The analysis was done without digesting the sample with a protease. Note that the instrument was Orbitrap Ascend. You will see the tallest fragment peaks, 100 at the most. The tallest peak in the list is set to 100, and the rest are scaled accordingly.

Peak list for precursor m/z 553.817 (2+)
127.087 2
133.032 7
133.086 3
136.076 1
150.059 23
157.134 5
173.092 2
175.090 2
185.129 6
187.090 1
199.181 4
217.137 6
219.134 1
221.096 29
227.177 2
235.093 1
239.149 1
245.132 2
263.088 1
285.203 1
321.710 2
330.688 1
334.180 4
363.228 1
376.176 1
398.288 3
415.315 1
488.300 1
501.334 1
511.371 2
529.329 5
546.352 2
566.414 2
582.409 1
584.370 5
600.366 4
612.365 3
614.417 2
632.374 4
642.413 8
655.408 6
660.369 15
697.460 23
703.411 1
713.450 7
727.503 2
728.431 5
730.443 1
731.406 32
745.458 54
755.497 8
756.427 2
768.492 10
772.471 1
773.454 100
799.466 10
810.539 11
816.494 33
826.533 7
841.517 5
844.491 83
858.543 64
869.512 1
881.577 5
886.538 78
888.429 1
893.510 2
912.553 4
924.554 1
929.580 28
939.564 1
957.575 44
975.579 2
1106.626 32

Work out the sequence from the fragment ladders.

Neutral precursor mass: 1105.619 Da, from m/z 553.817 at charge 2+.

y series, reading in from the C-terminus, initial value water plus a proton (19.018):
y1 150.059: +131.041 = M
y2 221.096: +71.037 = A
y3 334.180: +113.084 = L/I
Spacing between the final y ion and MH+: 772.45 = a gap that this step does not resolve

b series (read from the N-terminus; start 1.007, a proton):
b2 285.203: +284.196 = possibly K + R
b3 398.288: +113.085 = L/I
b4 529.329: +131.041 = M
b5 660.369: +131.040 = M
b6 773.454: +113.085 = L/I
b7 886.538: +113.084 = L/I
b8 957.575: +71.037 = A
Mass difference, last b ion to MH+ minus H2O: 131.04 = M

Partial sequence: [284.196 Da]LMMLLAM. Mass does not tell L from I, so L stands for either.

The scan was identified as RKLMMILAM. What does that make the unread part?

284.196 = RK (calculated 284.196)
Its calculated mass is 1105.617 Da, and the precursor gives 1105.619.

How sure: confident
Annotation:
mz,ion
150.06,y1
221.10,y2
285.20,b2
330.69,b5(2+)
334.18,y3
376.18,internal LMM
398.29,b3
501.33,a4
529.33,b4
632.37,a5
660.37,b5
745.46,a6
756.43,b6-NH3
773.45,b6
858.54,a7
869.51,b7-NH3
886.54,b7
929.58,a8
939.56,b8-H2O
957.58,b8
1106.63,precursor